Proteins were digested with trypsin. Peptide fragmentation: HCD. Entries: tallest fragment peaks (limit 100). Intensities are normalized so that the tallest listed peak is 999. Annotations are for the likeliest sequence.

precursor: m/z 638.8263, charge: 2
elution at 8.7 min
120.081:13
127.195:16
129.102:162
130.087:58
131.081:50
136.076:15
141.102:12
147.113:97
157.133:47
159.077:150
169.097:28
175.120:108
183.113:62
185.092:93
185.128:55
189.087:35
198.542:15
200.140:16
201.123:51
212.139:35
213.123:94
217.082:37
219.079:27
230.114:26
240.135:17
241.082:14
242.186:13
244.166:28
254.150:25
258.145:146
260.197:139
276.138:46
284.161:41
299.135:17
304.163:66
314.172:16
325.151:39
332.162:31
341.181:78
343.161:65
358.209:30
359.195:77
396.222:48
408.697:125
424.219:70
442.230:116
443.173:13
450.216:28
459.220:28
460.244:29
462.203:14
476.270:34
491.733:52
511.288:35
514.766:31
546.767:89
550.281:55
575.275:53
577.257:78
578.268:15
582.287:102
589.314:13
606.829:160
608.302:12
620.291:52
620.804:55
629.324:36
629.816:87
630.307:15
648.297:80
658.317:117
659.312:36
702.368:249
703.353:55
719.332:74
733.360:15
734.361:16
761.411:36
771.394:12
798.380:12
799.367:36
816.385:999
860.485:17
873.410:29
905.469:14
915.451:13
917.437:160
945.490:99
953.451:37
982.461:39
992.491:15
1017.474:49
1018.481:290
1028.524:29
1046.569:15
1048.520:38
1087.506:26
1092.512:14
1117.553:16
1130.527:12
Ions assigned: y_1+ 147.11, y_2+ 260.20, y_4+ 476.27, y_6+ 702.37, y_8+ 945.49, y_9+ 1092.51, y_9++ 546.77, y_10++ 582.29, b_2+ 185.13, b_3+ 332.16, b_5+ 575.28, b_9+ 1017.47, b_10+ 1130.53, y_1-H2O+ 129.10, y_1-NH3+ 130.09, y_2-H2O+ 242.19, y_9-CH4SO+ 1028.52, y_9-CH4SO++ 514.77, b_5-CH4SO+ 511.29, b_9-CH4SO+ 953.45, a_2+ 157.13, precursor-CH4SO++ 606.83, precursor-H2O++ 629.82, precursor-NH3++ 630.31
Best match: IAM[+15.9949]KDPETDLK (0.99)
Chemical formula: C54H93N13O20S
Theoretical neutral mass: 1275.6381 Da
Mass error: -0.0 ppm
Matched intensity: 27%
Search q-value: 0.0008